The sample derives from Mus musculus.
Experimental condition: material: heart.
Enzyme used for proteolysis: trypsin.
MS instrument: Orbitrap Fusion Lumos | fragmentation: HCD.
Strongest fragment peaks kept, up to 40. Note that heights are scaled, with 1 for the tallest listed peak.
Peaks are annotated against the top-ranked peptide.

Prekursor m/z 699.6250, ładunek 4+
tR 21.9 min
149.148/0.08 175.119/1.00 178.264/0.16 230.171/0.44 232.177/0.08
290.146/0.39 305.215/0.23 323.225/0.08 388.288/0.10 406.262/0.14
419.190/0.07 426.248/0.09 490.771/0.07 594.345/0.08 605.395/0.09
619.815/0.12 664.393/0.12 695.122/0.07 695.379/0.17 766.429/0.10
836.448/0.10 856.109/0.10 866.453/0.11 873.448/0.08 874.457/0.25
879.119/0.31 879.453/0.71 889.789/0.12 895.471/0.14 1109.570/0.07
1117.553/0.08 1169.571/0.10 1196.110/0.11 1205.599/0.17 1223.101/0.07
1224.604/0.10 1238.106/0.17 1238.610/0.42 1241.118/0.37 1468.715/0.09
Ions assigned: y(1) = 175.119; y(2) = 290.146; intact tag = 305.215; b(1) = 406.262; y(3) = 419.190; y(4)(2+) = 426.248; y(5)(2+) = 490.771; b(3) = 594.345; y(7)(2+) = 619.815; b(7)(2+) = 664.393; precursor-H2O(4+) = 695.122; b(4) = 695.379; b(5) = 766.429; b(15)(3+) = 874.457; b(6) = 895.471; y(6) = 1109.570; y(7) = 1238.610; y(9) = 1468.715
Proposed peptide: (tmtpro)-TSTTAEK(tmtpro)TEEEEK(tmtpro)EDR
Conf.: 99%
Also possible: nothing close
Modified residues: a TMTpro tag on the N-terminus, a TMTpro tag on K7 and a TMTpro tag on K13 | Bond coverage: 13 of 15 | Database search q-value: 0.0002 | Protein match: ATP-dependent RNA helicase DDX19A (Ddx19a, Q61655) | Measured neutral mass: 2794.471 Da